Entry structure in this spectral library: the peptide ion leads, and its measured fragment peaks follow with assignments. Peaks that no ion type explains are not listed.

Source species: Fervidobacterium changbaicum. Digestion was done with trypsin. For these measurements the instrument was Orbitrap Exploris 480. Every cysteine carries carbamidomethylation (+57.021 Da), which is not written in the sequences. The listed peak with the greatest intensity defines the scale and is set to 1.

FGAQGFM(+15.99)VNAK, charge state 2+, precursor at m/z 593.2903
120.081 1.00 "F immonium"
129.066 0.08 "int. GA"
129.102 0.49 "y1-H2O"
130.086 0.20 "y1-NH3"
147.113 0.34 "y1"
177.102 0.18 "a2"
186.088 0.31 "int. QG"
186.123 0.39 "int. VN-CO"
200.103 0.10 "int. AQ"
201.124 0.08 "y2-NH3"
205.097 0.76 "b2"
214.118 0.12 "int. VN"
218.149 0.15 "y2"
257.124 0.06 "int. GAQ"
276.132 0.14 "b3"
315.167 0.06 "y3-NH3"
332.193 0.19 "y3"
431.260 0.12 "y4"
578.293 0.13 "y5"
718.388 0.24 "y7-CH4SO"
725.366 0.08 "y6"
782.384 0.39 "y7"
893.406 0.14 "y8-NH3"
910.444 0.07 "y8"
1038.490 0.15 "y10"
Probability: 99%

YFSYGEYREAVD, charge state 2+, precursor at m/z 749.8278
120.081 0.43 "F immonium"
136.076 1.00 "Y immonium"
283.144 0.70 "a2"
311.139 0.23 "b2"
380.160 0.10 "b3-H2O"
398.171 0.07 "b3"
520.247 0.09 "int. YREA"
752.352 0.17 "y6"
881.403 0.07 "y7"
938.420 0.40 "y8"
1101.477 0.22 "y9"
1170.513 0.04 "y10-H2O"
1188.520 0.62 "y10"
1335.570 0.06 "y11"
Probability: 98%

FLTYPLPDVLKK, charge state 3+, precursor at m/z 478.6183
120.081 1.00 "F immonium"
129.102 0.31 "y1-H2O"
130.086 0.05 "y1-NH3"
136.076 0.20 "Y immonium"
147.113 0.08 "y1"
183.149 0.37 "int. PL-CO"
185.092 0.05 "int. PD-CO"
197.128 0.06 "int. LT-H2O"
211.144 0.15 "int. PL"
213.087 0.16 "int. PD"
215.139 0.04 "int. LT"
233.165 0.48 "a2"
237.124 0.47 "int. TY-CO"
242.187 0.08 "int. LK"
261.160 0.19 "b2"
265.118 0.08 "int. TY"
275.207 0.12 "y2"
312.155 0.31 "int. PDV"
341.218 0.04 "y6-H2O^2+"
344.200 0.14 "b3-H2O"
350.223 0.15 "y6^2+"
362.208 0.11 "b3"
388.292 0.04 "y3"
425.239 0.15 "int. LPDV"
455.294 0.12 "y8^2+"
487.362 0.13 "y4"
497.273 0.04 "a4"
507.261 0.16 "b4-H2O"
525.270 0.05 "b4"
553.337 0.05 "int. PDVLK"
602.389 0.08 "y5"
604.314 0.07 "b5-H2O"
635.372 0.03 "b11-H2O^2+"
699.439 0.71 "y6"
812.521 0.08 "y7"
909.572 0.33 "y8"
Probability: 99%